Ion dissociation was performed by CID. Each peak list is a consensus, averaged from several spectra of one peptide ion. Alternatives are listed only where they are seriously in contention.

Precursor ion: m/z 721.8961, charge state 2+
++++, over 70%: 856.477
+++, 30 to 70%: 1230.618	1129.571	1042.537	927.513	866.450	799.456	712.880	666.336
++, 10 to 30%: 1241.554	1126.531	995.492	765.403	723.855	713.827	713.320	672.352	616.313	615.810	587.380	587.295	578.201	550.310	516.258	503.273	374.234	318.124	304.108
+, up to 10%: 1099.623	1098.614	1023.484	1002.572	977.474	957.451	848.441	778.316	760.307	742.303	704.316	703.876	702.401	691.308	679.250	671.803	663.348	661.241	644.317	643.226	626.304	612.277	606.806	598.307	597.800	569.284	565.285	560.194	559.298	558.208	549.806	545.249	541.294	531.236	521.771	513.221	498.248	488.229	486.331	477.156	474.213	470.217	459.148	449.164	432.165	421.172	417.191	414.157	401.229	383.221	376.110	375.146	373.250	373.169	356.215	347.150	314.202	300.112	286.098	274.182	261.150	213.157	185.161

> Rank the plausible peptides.
#1 VLTSDAGPDTLVVR (99%)

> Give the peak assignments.
a2 at 185.161, b2 at 213.157, y2 at 274.182, internal TSD-H2O at 286.098, internal TSD at 304.108, b3 at 314.202, y3 at 373.250, internal TSDA at 375.146, b4-H2O at 383.221, b4 at 401.229, internal LTSD at 417.191, y4 at 486.331, b5-H2O at 498.248, b5 at 516.258, y10++ at 521.771, a6 at 559.298, y11++ at 565.285, b6-H2O at 569.284, b6 at 587.295, y5 at 587.380, y12-H2O++ at 606.806, y12++ at 615.810, a7 at 616.313, b7-H2O at 626.304, b7 at 644.317, y13-H2O++ at 663.348, y13++ at 672.352, y6 at 702.401, prec-H2O++ at 712.880, y7 at 799.456, y8 at 856.477, y9 at 927.513, b10 at 957.451, y10 at 1042.537, y11 at 1129.571, y12 at 1230.618

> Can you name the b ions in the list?
b2, b3, b4, b5, b6, b7 and b10.

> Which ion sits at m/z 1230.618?
The ion observed at m/z 1230.618 is y12. It represents the last 12 residues (TSDAGPDTLVVR), charge 1+.